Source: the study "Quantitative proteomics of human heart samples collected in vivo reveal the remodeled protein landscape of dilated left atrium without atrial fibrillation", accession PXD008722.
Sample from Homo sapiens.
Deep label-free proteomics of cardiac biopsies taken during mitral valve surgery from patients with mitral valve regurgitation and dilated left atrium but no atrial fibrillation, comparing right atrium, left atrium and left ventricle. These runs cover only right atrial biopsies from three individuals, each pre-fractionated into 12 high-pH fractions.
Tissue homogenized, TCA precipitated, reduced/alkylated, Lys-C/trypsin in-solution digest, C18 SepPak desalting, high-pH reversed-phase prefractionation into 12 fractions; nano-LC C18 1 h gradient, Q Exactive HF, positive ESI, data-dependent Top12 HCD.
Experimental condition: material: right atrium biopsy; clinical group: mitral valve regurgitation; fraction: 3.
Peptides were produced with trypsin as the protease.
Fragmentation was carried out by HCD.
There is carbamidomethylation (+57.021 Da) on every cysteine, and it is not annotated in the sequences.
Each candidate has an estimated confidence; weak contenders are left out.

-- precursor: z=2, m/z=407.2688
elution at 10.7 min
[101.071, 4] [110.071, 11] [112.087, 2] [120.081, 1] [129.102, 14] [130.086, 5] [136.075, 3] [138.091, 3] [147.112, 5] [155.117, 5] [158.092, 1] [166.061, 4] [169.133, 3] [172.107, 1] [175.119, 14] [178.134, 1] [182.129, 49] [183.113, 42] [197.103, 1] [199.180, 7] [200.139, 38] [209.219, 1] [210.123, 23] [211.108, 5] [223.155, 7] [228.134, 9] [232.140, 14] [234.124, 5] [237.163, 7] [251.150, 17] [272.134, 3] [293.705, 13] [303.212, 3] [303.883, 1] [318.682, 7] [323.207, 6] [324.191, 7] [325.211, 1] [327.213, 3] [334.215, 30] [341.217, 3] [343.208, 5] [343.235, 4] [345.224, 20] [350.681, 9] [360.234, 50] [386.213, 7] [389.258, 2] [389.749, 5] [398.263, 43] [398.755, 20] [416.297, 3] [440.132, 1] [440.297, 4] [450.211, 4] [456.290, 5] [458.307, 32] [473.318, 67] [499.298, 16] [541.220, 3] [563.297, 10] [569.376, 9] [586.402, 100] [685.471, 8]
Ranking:
#1 QVLLGRK 99%
Mods: none
Backbone bonds with an ion: 6 of 6
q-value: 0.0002
Protein match: Large ribosomal subunit protein uL13 (RPL13A, P40429)
Protein's organism: Homo sapiens
Peak assignments:
* 586.40 = y5
* 473.32 = y4
* 360.23 = y3
* 398.26 = precursor-18^2
* 200.14 = a2
* 334.22 = b6^2
* 210.12 = b2-18
* 398.76 = precursor-17^2
* 129.10 = y1-18
* 293.71 = y5^2
* 228.13 = b2
* 569.38 = y5-17
* 685.47 = y6
* 237.16 = y4^2
* 324.19 = b3-17
* 323.21 = b3-18
* 147.11 = y1
* 130.09 = y1-17
* 343.21 = y3-17
* 211.11 = b2-17
* 456.29 = y4-17
* 101.07 = a1
* 440.30 = int LLGR
* 343.24 = y6^2
* 327.21 = int LGR
* 303.21 = y2
* 341.22 = b3
* 112.09 = imm(R-17)
* 325.21 = b6-18^2